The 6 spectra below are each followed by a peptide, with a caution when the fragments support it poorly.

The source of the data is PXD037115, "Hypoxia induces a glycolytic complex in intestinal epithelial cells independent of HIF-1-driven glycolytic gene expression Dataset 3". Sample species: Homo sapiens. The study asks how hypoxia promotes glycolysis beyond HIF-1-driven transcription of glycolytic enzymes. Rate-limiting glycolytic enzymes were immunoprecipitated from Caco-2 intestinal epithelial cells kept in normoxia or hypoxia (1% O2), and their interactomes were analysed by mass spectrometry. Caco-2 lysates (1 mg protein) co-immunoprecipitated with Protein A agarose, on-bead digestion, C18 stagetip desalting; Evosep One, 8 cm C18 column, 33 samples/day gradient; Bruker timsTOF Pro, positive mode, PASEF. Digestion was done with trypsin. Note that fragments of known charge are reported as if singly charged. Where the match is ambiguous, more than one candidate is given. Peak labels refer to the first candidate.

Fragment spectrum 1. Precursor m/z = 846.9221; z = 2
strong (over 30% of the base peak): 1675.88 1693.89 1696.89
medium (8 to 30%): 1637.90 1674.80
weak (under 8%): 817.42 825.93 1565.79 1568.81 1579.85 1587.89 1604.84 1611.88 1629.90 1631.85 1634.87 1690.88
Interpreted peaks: no assignments
Best candidate: QHMADLEGHLQSAQK
Est. probability: 0.60

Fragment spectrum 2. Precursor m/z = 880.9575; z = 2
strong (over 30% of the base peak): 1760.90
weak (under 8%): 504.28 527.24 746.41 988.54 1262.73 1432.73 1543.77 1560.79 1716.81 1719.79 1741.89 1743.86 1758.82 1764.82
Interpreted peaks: precursor = 1760.90; y13 = 1560.79; y13-NH3 = 1543.77; y6 = 746.41; y12 = 1432.73; y4 = 504.28; b5-H2O = 527.24; y8 = 988.54
Best candidate: SLQSELDEINKELSR
Est. probability: 0.90
Formula: C73H125N21O29
Share of listed intensity explained: 85%

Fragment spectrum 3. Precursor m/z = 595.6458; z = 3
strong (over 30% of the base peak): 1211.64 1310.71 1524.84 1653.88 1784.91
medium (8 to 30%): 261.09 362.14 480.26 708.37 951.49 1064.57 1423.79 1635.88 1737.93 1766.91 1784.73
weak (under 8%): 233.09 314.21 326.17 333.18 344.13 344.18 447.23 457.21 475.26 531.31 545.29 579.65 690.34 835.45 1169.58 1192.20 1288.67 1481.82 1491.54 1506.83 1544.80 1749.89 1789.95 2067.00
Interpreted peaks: y13 = 1524.84; y11 = 1310.71; y14 = 1653.88; precursor = 1784.91; y10 = 1211.64; y12 = 1423.79; y6 = 708.37; y4 = 480.26; y8 = 951.49; y9 = 1064.57; y14-H2O = 1635.88; b3 = 362.14; b2 = 261.09; a2 = 233.09; y13-H2O = 1506.83; b4-H2O = 457.21; int. ETI-H2O = 326.17; b3-H2O = 344.13; int. TIV = 314.21; int. ETI = 344.18
Best candidate: METIVFLDKEVFASR
Est. probability: 0.99
Formula: C81H129N19O24S
Share of listed intensity explained: 81%

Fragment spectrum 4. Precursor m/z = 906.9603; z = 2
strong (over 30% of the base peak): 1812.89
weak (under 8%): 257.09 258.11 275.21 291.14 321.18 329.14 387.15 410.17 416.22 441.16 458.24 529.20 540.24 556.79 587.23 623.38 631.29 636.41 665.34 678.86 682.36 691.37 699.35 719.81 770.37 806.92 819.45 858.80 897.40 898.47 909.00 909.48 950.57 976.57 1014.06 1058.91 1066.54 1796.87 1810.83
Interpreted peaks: precursor = 1812.89; y5 = 636.41; y2 = 275.21; y8 = 950.57; b5 = 587.23; b3 = 329.14; y13++ = 806.92; b4-NH3 = 441.16
Best candidate: AEQEEEFISNTLFKK
Est. probability: 0.90
Formula: C81H125N19O28
Share of listed intensity explained: 60%

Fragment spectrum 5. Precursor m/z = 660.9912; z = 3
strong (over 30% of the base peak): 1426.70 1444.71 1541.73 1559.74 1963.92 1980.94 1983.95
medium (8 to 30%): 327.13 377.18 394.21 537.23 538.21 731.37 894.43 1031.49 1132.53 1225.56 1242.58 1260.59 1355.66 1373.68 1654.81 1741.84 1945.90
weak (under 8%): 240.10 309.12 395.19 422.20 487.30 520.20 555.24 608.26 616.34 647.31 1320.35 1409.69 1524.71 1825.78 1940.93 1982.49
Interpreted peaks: y15 = 1541.73; b16-H2O = 1426.70; precursor = 1980.94; b16 = 1444.71; y12-H2O = 1242.58; y12 = 1260.59; y4 = 537.23; y15-NH3 = 1524.71; y4-NH3 = 520.20; b5-H2O = 422.20
Best candidate: APAAEPSPAAAPAGREM[Oxidation]ENK
Est. probability: 0.60

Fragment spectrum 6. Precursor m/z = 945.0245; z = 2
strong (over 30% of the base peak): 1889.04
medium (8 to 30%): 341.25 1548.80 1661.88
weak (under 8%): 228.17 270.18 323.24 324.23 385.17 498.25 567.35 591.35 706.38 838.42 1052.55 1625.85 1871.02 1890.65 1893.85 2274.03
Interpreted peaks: precursor = 1889.04; y14 = 1548.80; y15 = 1661.88; b3 = 341.25; b2 = 228.17; y5 = 591.35; b3-H2O = 323.24; int. PEGTI = 498.25; y6 = 706.38; b15-H2O = 1625.85; b5 = 567.35; int. PEGT = 385.17; b3-NH3 = 324.23
Best candidate: VKIPEGTILTMDMLTVK
Est. probability: 0.90
Formula: C84H149N19O25S2
Share of listed intensity explained: 92%